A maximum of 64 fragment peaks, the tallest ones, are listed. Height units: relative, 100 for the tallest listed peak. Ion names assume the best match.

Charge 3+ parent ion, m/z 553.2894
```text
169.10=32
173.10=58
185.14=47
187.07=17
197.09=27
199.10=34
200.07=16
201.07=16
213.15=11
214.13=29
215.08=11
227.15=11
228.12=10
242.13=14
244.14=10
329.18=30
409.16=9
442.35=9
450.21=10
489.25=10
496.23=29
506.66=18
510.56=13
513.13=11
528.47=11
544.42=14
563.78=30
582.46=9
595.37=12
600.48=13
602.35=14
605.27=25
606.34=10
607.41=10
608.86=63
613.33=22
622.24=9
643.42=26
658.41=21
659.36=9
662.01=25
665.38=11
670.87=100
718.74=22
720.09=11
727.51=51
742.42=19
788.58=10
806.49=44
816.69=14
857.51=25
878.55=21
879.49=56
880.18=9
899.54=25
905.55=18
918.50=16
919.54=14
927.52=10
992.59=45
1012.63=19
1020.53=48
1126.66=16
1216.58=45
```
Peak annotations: a2 173.10, y1 185.14, b2 201.07, b3 329.18, y3 409.16, b4 442.35, y4 496.23, y5 595.37, y10(2+) 608.86, y11(2+) 665.38, y6 742.42, y7 857.51, y8 1020.53, y10 1216.58
Interpretation: TVQIPVYDFVSHSR[Label:13C(6)15N(4)]
Probability: 99%
Also possible: none
Mods: a heavy SILAC label on R14 | Share of listed intensity explained: 29% | Protein match: Uridine-cytidine kinase 2 (UCK2, Q9BZX2) | Protein positions: 106-119 | Taxon: Homo sapiens | Observed mass: 1656.846 Da | Stretches of unproven order: T1-V2, P5-V6, H12-S13

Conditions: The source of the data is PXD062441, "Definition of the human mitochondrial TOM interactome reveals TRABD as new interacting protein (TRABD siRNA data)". Source species: Homo sapiens. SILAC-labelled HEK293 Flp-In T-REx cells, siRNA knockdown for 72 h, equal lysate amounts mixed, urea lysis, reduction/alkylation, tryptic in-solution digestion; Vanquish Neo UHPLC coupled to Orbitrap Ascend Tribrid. Recorded for this sample: strain: HEK293 Flp-In T-REx; material: whole cell lysate; medium: SILAC DMEM high glucose with 10% dialyzed FBS; time: 72 h after siRNA transfection; silac mix: TRABD siRNA versus non-targeting siRNA. The protease used was trypsin. Setup: Orbitrap Ascend, HCD. Expect fragment mass errors of up to 0.5 m/z.